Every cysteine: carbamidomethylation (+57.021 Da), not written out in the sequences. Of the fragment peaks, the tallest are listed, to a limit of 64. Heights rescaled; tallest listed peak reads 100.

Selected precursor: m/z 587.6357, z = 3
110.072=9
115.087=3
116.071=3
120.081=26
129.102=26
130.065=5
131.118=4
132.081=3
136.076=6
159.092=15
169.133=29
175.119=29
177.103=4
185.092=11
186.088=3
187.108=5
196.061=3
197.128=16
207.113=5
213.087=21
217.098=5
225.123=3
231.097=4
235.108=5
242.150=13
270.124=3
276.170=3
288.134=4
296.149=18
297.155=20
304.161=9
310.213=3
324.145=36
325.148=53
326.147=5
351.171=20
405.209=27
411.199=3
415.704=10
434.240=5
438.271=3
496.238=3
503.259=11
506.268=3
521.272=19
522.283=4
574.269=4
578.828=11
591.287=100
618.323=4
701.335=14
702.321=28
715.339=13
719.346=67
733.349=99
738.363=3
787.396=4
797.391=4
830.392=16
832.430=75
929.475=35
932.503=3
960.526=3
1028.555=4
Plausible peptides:
- KFSASPDPVLQWTER (99%)
Modified residues: none; Calculated monoisotopic mass: 1759.8893 Da; Precursor error: -2.3 ppm; Bond coverage: 12 of 14; Protein: F-box only protein 17 (FBXO17, Q96EF6); Precursor neutral mass: 1759.885 Da
Ions assigned: 175.119: y1, 304.161: y2, 405.209: y3, 591.287: y4, 296.149: y4(2+), 719.346: y5, 832.430: y6, 1028.555: y8, 276.170: b2, 434.240: b4, 521.272: b5, 618.323: b6, 733.349: b7, 415.704: b8(2+), 929.475: b9, 701.335: y5-H2O, 702.321: y5-NH3, 351.171: y5-H2O(2+), 506.268: y8-NH3(2+), 503.259: b5-H2O, 715.339: b7-H2O, 169.133: internal PV-CO, 185.092: internal SP, 197.128: internal PV, 207.113: internal FS-CO, 213.087: internal PD, 217.098: internal FS-H2O, 231.097: internal TE, 235.108: internal FS, 242.150: internal LQ, 270.124: internal WT-H2O, 288.134: internal WT, 310.213: internal PVL, 438.271: internal PVLQ, 120.081: imm(F), 159.092: imm(W)

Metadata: The sample material stems from Homo sapiens. Ion dissociation was performed by HCD.